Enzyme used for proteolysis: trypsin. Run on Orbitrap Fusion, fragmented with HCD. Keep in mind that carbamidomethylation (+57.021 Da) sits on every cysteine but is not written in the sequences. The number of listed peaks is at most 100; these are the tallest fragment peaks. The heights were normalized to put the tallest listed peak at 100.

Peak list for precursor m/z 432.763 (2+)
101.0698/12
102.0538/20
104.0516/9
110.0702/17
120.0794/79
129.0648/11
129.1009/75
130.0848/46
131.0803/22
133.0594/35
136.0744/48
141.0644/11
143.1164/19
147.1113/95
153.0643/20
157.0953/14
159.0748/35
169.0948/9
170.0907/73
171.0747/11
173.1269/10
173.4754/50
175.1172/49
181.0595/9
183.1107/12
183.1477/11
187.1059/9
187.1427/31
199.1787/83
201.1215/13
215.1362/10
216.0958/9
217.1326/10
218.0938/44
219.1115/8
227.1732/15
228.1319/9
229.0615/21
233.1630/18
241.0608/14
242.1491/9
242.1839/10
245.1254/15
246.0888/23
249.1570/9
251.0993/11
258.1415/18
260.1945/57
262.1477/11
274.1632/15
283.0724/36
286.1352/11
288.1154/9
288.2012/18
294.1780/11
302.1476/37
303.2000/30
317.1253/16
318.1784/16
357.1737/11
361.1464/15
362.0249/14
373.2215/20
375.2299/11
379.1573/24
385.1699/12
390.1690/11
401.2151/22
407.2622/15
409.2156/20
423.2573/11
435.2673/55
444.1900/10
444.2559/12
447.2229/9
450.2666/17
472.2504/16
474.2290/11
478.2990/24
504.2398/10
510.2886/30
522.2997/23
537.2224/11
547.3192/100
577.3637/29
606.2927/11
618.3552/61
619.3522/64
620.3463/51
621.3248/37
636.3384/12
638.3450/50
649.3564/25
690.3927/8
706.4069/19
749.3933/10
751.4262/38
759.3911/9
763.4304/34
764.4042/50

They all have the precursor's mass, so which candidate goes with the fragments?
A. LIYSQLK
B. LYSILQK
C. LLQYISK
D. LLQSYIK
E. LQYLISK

It is D, LLQSYIK. Count of matched b and y ions: 5 for A, 2 for B, 5 for C, 7 for D and 3 for E.

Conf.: 99%
Labelled peaks: immonium Q (101.0698), y1-H2O (129.1009), y1-NH3 (130.0848), immonium Y (136.0744), y1 (147.1113), a2 (199.1787), b2 (227.1732), y2-H2O (242.1839), y2 (260.1945), int QSY-H2O (361.1464), int QSY (379.1573), y3 (423.2573), y4 (510.2886), y5-NH3 (621.3248), y5 (638.3450), y6 (751.4262)
Likely interfering peptide: NMAPFGVK (2+, m/z 432.23): b2 (246.0888), y3 (303.2000), b3 (317.1253), y4 (450.2666), y5 (547.3192), y6 (618.3552), y7 (749.3933)